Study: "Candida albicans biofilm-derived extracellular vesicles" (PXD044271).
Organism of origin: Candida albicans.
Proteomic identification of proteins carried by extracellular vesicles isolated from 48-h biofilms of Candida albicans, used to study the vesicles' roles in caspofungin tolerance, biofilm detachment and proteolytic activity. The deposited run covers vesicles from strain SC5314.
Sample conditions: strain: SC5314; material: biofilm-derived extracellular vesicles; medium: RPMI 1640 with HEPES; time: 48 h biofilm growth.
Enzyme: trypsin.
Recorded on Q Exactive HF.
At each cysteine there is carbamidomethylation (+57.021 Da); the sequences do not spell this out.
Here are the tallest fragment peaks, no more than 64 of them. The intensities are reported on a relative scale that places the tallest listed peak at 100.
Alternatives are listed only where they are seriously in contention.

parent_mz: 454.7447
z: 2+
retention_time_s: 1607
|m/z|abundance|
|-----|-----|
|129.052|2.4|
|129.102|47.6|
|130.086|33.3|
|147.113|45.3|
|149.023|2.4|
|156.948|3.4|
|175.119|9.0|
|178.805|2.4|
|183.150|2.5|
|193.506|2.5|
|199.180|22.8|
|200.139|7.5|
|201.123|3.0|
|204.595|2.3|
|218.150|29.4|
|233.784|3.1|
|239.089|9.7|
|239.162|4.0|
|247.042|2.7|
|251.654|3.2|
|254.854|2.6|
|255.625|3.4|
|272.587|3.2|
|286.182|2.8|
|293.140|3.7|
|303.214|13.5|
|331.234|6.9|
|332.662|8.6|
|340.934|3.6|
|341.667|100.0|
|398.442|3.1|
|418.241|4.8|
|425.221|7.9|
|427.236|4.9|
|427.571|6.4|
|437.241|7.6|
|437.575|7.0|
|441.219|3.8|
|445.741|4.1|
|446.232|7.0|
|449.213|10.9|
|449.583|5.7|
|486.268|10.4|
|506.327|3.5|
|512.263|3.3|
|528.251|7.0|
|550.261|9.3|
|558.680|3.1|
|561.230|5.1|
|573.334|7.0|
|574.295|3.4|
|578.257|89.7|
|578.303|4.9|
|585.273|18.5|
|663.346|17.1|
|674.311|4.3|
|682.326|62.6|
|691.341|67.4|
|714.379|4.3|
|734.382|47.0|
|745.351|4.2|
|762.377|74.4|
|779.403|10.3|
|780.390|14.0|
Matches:
  RYEELAK (0.90)
PTMs: none; Molecular formula: C40H65N11O13; Calculated mass: 907.4763 Da; Share of listed intensity explained: 55%; Residues whose order the peaks leave open: R1-E3
Assignments: 129.102 y1-H2O; 130.086 y1-NH3; 147.113 y1; 200.139 y2-H2O; 201.123 y2-NH3; 218.150 y2; 331.234 y3; 445.741 precursor-H2O++; 446.232 precursor-NH3++; 449.213 b3; 550.261 a4; 561.230 b4-NH3; 578.257 b4; 663.346 a5; 674.311 b5-NH3; 691.341 b5; 734.382 a6; 745.351 b6-NH3; 762.377 b6